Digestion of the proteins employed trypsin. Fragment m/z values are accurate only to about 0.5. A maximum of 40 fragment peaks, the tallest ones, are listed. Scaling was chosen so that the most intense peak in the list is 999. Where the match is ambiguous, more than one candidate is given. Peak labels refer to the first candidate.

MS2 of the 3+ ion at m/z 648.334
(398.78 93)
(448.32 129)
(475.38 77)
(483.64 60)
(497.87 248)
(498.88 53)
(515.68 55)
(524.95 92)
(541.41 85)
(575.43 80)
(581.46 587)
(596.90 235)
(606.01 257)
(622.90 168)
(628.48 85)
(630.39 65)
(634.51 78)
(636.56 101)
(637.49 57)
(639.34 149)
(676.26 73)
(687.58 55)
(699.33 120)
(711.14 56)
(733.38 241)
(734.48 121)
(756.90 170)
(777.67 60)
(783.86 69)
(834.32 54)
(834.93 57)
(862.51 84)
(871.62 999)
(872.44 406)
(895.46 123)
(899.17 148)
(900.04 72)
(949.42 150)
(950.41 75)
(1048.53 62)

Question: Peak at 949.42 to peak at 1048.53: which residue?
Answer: Taking the difference yields 99.11, in agreement with valine (V), residue mass 99.07.

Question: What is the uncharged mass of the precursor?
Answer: Result 1941.980 Da; calc: (m/z − 1.00728) × 3.

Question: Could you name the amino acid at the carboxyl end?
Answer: K (lysine).

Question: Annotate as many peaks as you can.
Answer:
ion	m/z
b7²⁺	398.78
b8²⁺	448.32
y8²⁺	475.38
b9²⁺	497.87
y9²⁺	524.95
b10²⁺	541.41
y4	575.43
b11-H2O²⁺	596.90
b11²⁺	606.01
y11²⁺	622.90
b12²⁺	634.51
b6	699.33
y6	733.38
y6 iso1	734.48
b15²⁺	834.32
y7	862.51
b8	895.46
b16²⁺	899.17
y8	949.42
y8 iso1	950.41
y9	1048.53

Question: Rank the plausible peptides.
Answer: PHTSLYPVVSEGTWLEK (near certain)

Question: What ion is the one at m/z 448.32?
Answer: The annotation at m/z 448.32 is b8²⁺, which stands for the first 8 residues (PHTSLYPV), charge 2+.

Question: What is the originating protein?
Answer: Cytochrome c oxidase subunit 5A, mitochondrial (CGI_10015197, K1PVD7), residues 43 to 59 (other genes whose proteins hold it: 3).

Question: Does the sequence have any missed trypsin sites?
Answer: None were missed.

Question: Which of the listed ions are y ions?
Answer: y4, y6, y7, y8, y9 and y11.